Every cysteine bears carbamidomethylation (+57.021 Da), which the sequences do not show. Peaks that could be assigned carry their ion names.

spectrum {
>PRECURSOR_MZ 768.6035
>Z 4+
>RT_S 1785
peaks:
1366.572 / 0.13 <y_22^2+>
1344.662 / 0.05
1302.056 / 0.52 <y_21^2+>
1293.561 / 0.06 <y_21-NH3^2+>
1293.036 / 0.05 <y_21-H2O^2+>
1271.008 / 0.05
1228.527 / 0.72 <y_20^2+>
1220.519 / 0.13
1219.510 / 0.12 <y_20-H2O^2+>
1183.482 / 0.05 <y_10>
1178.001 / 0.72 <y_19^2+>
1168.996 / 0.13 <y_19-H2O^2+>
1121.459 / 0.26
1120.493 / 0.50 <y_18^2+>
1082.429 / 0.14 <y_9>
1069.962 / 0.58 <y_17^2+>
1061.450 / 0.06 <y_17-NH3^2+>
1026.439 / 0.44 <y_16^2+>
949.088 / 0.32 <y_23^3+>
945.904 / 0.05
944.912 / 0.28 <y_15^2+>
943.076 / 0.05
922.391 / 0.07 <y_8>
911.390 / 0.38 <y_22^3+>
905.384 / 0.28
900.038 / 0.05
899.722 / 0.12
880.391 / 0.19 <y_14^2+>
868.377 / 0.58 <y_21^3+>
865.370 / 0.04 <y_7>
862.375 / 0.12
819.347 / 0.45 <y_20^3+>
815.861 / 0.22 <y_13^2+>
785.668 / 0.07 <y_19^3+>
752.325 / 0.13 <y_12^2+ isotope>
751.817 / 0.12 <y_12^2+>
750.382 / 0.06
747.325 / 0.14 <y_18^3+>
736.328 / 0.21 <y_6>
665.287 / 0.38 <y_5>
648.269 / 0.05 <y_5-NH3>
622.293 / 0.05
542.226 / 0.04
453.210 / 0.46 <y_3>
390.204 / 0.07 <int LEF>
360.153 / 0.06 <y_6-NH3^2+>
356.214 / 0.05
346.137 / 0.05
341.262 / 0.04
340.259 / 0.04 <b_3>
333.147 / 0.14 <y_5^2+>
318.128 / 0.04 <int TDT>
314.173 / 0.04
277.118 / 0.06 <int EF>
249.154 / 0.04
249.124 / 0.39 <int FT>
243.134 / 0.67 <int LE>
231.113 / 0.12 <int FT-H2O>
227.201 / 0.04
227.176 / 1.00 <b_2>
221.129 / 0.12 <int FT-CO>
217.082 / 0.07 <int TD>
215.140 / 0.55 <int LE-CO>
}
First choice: LLLEFTDTSYEEKRYTCGEAPDYDR (prob. 99%)
Modifications: only the fixed ones | Chemical formula: C134H199N33O48S | Observed mass: 3070.385 Da | Order not fixed by the main ion series: R14-Y15, P21-D22, Y23-R25

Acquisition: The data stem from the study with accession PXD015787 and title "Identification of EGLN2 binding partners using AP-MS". Sampled organism(s): Homo sapiens. Conditions of this sample: material: cell lysate GST pull-down; extract: GST affinity purification, tryptic peptides. Peptides were produced with trypsin as the protease. Setup: Q Exactive, HCD.